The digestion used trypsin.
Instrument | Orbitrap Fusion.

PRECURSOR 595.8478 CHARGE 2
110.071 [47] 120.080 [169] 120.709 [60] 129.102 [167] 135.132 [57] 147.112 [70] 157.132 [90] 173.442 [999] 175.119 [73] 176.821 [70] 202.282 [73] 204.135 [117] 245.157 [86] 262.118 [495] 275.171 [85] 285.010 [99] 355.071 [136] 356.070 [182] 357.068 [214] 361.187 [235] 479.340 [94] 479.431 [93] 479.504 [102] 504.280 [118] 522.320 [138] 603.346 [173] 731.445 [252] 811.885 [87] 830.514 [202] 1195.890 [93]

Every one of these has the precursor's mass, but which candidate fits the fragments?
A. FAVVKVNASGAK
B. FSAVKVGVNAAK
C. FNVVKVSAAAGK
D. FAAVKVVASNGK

C - FNVVKVSAAAGK. The number of matched b and y ions is 3 for A, 2 for B, 10 for C and 3 for D.

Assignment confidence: confident
Peak labels: b2 262.12, y8 731.45, b3 361.19, y9 830.51, y7 603.35, imm. F 120.08, y1-H2O 129.10, y11++ 522.32, y6 504.28, y2 204.14, y3 275.17, y1 147.11